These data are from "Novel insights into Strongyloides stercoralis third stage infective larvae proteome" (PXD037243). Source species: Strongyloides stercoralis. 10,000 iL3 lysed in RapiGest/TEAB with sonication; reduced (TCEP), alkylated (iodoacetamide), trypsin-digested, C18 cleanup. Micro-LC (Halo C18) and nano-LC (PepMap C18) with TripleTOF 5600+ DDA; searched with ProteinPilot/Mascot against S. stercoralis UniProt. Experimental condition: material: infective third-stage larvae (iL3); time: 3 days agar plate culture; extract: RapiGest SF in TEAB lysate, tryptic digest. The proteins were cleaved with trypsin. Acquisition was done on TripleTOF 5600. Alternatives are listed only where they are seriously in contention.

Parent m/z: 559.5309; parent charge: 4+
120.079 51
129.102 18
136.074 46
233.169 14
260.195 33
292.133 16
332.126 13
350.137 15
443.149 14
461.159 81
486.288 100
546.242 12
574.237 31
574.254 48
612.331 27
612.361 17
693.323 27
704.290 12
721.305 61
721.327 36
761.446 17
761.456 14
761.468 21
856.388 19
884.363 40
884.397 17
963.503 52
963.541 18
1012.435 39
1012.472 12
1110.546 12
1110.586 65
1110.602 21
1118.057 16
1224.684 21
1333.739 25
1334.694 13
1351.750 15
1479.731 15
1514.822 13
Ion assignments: 260.195 -> y2 +LK, 486.288 -> y4 +PE, 761.456 -> y6 +FK, 963.503 -> y8 +SD, 1110.586 -> y9 +F, 612.331 -> y10²⁺ +I, 1351.750 -> y11 +Q, 461.159 -> b3 +C(+57.02)YH, 574.237 -> b4 +I, 721.305 -> b5 +F, 884.363 -> b6 +Y, 1012.435 -> b7 +Q, 129.102 -> y1-H2O, 1333.739 -> y11-H2O, 1334.694 -> y11-NH3, 443.149 -> b3-H2O, 546.242 -> a4, 120.079 -> immonium F, 136.074 -> immonium Y
Peptide: C(+57.02)YHIFYQIFSDFKPELK
Conf.: near certain
Modifications: carbamidomethylation on C1 | Molecular formula: C108H151N23O27S | Matched intensity: 65% | Neutral mass: 2234.094 Da | Order not fixed by the main ion series: C1-H3, S10-D11, F12-K13, P14-E15, L16-K17